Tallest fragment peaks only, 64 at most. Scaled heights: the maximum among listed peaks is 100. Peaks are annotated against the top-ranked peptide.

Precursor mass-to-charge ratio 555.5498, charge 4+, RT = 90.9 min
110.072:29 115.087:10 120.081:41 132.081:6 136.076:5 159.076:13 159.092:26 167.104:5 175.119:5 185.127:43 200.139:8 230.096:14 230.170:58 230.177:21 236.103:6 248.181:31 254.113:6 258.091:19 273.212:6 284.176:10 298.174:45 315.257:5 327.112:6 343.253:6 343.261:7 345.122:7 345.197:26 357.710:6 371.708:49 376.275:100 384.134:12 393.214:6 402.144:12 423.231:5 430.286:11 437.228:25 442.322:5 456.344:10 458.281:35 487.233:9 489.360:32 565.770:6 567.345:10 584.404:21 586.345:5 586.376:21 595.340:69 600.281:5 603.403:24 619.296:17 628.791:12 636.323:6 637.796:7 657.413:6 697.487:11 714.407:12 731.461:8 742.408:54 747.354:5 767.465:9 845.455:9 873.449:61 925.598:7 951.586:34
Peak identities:
mz,ion
376.275,y1 +K(tmt)
489.360,y2 +L
603.403,y3 +N
731.461,y5 +GA
345.197,b1 +(tmt)-D
458.281,b2 +I
595.340,b3 +H
298.174,b3++
742.408,b4 +F
371.708,b4++
873.449,b5 +M
437.228,b5++
565.770,b7++ +PC(cam)
637.796,b9++ +SG
586.376,y3-NH3
657.413,y4-NH3
600.281,b8-H2O++
628.791,b9-H2O++
430.286,a2
567.345,a3
845.455,a5
159.076,int(TG)
230.096,int(PC(cam)-CO)
258.091,int(PC(cam))
327.112,int(PC(cam)S-H2O)
345.122,int(PC(cam)S)
402.144,int(PC(cam)SG)
110.072,imm(H)
120.081,imm(F)
230.170,tag ion
ID: (tmt)-DIHFMPC(cam)SGLTGANLK(tmt) (0.60) or (tmt)-DIHFMPC(cam)SGLTGANIK(tmt) (0.40)

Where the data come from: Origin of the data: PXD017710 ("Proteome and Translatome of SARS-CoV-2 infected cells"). The origin of the sample is Homo sapiens. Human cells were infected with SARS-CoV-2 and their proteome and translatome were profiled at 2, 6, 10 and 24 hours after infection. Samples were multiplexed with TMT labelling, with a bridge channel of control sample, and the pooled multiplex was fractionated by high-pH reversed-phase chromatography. Recorded for this sample: run type: fraction series; material: cells; fraction: 6. The enzyme used for digestion was trypsin. Fragment spectra were generated by HCD and measured on Q Exactive HF.